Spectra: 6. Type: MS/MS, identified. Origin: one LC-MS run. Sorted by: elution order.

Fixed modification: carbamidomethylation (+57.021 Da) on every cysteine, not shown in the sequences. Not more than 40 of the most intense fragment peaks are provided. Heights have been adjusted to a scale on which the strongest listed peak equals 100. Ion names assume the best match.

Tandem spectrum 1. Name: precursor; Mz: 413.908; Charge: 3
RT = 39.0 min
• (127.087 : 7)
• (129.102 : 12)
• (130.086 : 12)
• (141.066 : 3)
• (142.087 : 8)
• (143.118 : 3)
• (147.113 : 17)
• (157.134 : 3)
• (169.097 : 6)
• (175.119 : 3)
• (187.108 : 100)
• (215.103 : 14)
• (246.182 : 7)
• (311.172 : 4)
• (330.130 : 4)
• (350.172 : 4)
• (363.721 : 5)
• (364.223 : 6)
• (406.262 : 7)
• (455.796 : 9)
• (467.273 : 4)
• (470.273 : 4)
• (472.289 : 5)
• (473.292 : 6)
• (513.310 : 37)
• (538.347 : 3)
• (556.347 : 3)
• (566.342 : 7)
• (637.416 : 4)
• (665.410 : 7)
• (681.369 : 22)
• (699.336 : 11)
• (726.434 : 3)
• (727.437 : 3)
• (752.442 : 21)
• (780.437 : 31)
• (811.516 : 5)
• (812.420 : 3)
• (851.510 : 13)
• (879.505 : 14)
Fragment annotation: y1 +K = 147.113; y2 +V = 246.182; y5 +PNV = 556.347; y7 +VR = 811.516; y7++ = 406.262; y8++ +V = 455.796; y9++ +D = 513.310; b2 +DV = 215.103; b3 +D = 330.130; y1-H2O = 129.102; y1-NH3 = 130.086; a2 = 187.108; int PNV = 311.172; int VRPN = 467.273; int DVVR = 470.273
Likeliest peptide: DVDVVRPNVVK (very strong, 99%)
Mods: none | Molecular formula: C54H94N16O17 | Measured neutral mass: 1238.702 Da | Residues the ladder does not order: D1-V2, V5-R6, P7-V9

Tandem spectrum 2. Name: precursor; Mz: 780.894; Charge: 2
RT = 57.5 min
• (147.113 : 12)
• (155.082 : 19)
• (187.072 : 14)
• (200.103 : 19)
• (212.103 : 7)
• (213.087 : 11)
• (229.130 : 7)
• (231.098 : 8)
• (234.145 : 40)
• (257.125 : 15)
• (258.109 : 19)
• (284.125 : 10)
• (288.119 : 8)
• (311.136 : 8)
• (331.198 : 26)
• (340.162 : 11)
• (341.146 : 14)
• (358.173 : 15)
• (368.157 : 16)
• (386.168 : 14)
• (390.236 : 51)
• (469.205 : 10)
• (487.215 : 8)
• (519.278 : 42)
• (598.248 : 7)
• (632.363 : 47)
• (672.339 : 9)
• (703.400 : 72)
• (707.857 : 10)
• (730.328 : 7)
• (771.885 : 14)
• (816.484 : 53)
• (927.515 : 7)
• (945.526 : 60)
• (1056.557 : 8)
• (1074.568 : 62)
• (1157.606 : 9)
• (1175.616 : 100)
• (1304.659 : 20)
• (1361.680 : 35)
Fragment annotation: y1 +K = 147.113; y2 +S = 234.145; y4 +GV = 390.236; y5 +E = 519.278; y6 +L = 632.363; y7 +A = 703.400; y8 +L = 816.484; y9 +E = 945.526; y10 +E = 1074.568; y11 +T = 1175.616; y12 +E = 1304.659; y13 +G = 1361.680; b3 +GAA = 200.103; b4 +G = 257.125; b5 +E = 386.168; b6 +T = 487.215; y9-H2O = 927.515; y10-H2O = 1056.557; y11-H2O = 1157.606; y13-H2O++ = 672.339; y14-H2O++ = 707.857; b5-H2O = 368.157; b6-H2O = 469.205; b7-H2O = 598.248; a4 = 229.130; a5 = 358.173; p-H2O++ = 771.885; int GE = 187.072; int ET-H2O = 213.087; int ET = 231.098; int AGE = 258.109; int GET = 288.119
Likeliest peptide: GAAGETEELALEGVSK (very strong, 99%)
Mods: none | Molecular formula: C65H109N17O27 | Measured neutral mass: 1559.773 Da | Residues the ladder does not order: G1-A3, G13-V14

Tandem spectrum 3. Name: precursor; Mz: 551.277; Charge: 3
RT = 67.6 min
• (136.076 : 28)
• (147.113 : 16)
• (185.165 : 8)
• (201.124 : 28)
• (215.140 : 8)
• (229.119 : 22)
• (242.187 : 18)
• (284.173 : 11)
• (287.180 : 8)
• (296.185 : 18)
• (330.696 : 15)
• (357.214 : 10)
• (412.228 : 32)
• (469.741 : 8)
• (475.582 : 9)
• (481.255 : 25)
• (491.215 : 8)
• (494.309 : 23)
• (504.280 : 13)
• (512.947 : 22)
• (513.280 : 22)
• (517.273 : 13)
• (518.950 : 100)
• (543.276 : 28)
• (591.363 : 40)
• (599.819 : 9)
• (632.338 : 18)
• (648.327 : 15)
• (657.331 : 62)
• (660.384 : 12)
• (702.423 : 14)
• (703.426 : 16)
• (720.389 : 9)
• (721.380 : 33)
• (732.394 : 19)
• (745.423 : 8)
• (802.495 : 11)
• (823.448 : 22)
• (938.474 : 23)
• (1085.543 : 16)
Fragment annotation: y4 = 504.280; y5 +Q = 632.338; y6 +L = 745.423; immonium Y = 136.076
Likeliest peptide: MENQYQLLQIESR (strong, 90%)
Mods: none | Molecular formula: C70H114N20O24S | Protein match: IKBKB interacting protein (Ikbip, G3I2N0) | Taxon: Cricetulus griseus | Measured neutral mass: 1650.809 Da | Residues the ladder does not order: M1-L7, I10-R13

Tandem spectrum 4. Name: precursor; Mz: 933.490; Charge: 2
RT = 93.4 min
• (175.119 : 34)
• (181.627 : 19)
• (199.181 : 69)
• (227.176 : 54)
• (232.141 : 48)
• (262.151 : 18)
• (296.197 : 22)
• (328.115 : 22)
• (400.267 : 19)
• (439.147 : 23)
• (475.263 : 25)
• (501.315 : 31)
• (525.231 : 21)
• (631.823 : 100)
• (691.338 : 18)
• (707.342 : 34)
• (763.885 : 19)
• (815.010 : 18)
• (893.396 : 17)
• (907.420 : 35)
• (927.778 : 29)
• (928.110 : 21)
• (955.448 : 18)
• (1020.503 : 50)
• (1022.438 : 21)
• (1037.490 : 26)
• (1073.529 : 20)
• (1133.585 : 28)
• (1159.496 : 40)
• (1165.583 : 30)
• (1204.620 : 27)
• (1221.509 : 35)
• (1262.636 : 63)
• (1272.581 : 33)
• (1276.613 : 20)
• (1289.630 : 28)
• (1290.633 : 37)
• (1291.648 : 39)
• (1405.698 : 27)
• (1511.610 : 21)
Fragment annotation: y8 = 907.420; y9 +L = 1020.503; y10 +I = 1133.585; y11 +A = 1204.620; y12 +S = 1291.648; y13 +N = 1405.698; b3-H2O = 296.197
Likeliest peptide: LSLFNSAILMQESGEVK (strong, 90%)
Mods: none | Molecular formula: C82H136N20O27S | Measured neutral mass: 1864.965 Da | Residues the ladder does not order: L1-F4, M10-K17

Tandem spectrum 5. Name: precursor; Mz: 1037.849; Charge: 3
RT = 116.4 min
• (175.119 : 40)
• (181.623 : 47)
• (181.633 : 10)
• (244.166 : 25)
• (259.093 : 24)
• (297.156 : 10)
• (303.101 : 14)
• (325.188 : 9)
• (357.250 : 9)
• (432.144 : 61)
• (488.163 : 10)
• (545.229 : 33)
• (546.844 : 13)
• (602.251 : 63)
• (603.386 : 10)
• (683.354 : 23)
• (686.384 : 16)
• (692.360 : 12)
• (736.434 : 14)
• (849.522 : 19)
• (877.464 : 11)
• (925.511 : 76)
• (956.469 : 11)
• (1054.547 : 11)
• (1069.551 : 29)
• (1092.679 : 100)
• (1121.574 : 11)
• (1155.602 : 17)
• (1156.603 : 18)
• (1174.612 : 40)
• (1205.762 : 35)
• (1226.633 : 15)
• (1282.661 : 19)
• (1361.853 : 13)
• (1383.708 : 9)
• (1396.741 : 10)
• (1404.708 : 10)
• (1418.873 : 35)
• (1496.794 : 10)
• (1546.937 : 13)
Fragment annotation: y1 +R = 175.119; y6 = 686.384; y9 +PAA = 925.511; y10 +E = 1054.547; y11 +T = 1155.602; y12 +A = 1226.633; y14 +AV = 1396.741; b2 +(+42.01)-ME = 303.101; b3 +E = 432.144; b4 +L = 545.229; b5 +G = 602.251; y11 isotope = 1156.603
Likeliest peptide: (+42.01)-MEELGYPEAGLTGPEVAVATEPAAPSLVDR (strong, 90%)
Mods: acetylation on the N-terminus | Molecular formula: C136H215N33O48S | Protein match: Protein Abitram (Abitram, G3H9F6) | Taxon: Cricetulus griseus | Measured neutral mass: 3110.525 Da | Residues the ladder does not order: M1-E2, Y6-V16, A17-V18, P22-A24, P25-D29
Probably mixed in: NDEELNKLLGGVTIAQGGVLPNIQAVLLPK [z=3] - y2 = 244.166; y3 = 357.250; b4 = 488.163; b8 = 956.469; b9 = 1069.551; y10 = 1092.679; y11 = 1205.762; b12 = 1282.661; y13 = 1361.853; b13 = 1383.708; y14 = 1418.873; b14 = 1496.794; y15 = 1546.937

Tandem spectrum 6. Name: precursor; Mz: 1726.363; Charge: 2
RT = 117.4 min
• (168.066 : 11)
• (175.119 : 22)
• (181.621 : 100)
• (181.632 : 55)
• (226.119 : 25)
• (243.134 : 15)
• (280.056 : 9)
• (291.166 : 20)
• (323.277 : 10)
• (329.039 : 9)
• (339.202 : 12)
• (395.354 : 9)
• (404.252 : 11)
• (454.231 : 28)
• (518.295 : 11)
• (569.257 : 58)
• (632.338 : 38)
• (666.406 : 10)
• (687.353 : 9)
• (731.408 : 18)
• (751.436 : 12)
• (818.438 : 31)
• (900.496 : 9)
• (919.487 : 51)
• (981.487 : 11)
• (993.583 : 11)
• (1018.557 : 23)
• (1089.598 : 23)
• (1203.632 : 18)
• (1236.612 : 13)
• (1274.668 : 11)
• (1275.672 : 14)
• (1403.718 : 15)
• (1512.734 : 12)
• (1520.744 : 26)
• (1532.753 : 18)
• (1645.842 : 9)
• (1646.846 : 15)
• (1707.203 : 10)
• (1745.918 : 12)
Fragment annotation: y3 +GSK = 291.166; y4 +L = 404.252; y5 +N = 518.295; y6 +N = 632.338; y7 +V = 731.408; y8 +S = 818.438; y9 +T = 919.487; y10 +V = 1018.557; y11 +A = 1089.598; y12 +N = 1203.632; y13 +A = 1274.668; y14 +E = 1403.718; y15 +E = 1532.753; y16 +I = 1645.842; b7 = 751.436; b9 +DD = 981.487; int PQI = 339.202; int PQID = 454.231; int PQIDD = 569.257; y13 isotope = 1275.672; y16 isotope = 1646.846
Likeliest peptide: GLLEPQIDDPGSNLEEVIEEANAVTSVNNLGSK (very strong, 99%)
Mods: none | Molecular formula: C146H239N39O57 | Measured neutral mass: 3450.711 Da | Residues the ladder does not order: G1-I7, P10-V17, G31-K33

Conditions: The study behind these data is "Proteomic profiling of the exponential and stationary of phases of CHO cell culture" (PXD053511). Sample: Cricetulus griseus. A non-antibody-producing CHO-K1GS cell line was grown in shake flasks to compare the proteome of exponential and stationary growth phases. Cells were harvested at 96 h (exponential, n = 4 flasks) and at 168 h (stationary, n = 4 flasks) after seeding. Experimental condition: strain: CHO-K1GS (non-antibody producing); material: cell pellet; medium: CD FortiCHO with 4 mM L-glutamine; treatment: cycloheximide before harvest; dose: 100 µg/ml for 5 min; time: 96 h (exponential phase). Cleaved with trypsin. Peptides were fragmented with HCD and the spectra were recorded on Orbitrap Eclipse.